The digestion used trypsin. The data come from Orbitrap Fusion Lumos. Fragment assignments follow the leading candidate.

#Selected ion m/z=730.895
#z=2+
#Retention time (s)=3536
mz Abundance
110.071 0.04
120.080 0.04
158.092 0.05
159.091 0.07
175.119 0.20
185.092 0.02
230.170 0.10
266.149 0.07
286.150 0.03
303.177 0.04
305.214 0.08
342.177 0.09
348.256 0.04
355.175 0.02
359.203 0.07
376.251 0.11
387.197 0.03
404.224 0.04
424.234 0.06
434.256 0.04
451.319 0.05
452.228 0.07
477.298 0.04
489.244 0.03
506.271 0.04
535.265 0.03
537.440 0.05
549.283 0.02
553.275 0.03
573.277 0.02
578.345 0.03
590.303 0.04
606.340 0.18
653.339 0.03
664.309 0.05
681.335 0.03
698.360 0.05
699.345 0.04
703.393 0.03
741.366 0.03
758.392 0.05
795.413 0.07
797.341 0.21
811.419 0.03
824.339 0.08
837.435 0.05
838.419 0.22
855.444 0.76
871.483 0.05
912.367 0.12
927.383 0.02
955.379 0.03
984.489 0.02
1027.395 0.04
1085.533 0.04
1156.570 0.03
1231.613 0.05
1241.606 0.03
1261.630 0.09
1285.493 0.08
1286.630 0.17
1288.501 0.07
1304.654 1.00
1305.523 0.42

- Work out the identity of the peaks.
  158.092 -> y1-17; 159.091 -> Imm-W; 175.119 -> y1; 266.149 -> internal-PPA; 286.150 -> y3-17; 303.177 -> y3; 305.214 -> tag ion; 348.256 -> a1; 355.175 -> internal-PAW; 376.251 -> b1; 387.197 -> y4-17; 404.224 -> y4; 452.228 -> internal-PPAW; 477.298 -> b2; 553.275 -> internal-PPAWT; 573.277 -> y5-17; 578.345 -> a3; 590.303 -> y5; 606.340 -> b3; 703.393 -> b4; 741.366 -> y7-17; 758.392 -> y7; 837.435 -> y8-18; 838.419 -> y8-17; 855.444 -> y8; 871.483 -> b6; 984.489 -> y9; 1085.533 -> y10

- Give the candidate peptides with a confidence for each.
  [TMTpro]-ATEPPAWTGAR 99%

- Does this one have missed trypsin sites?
  No, none.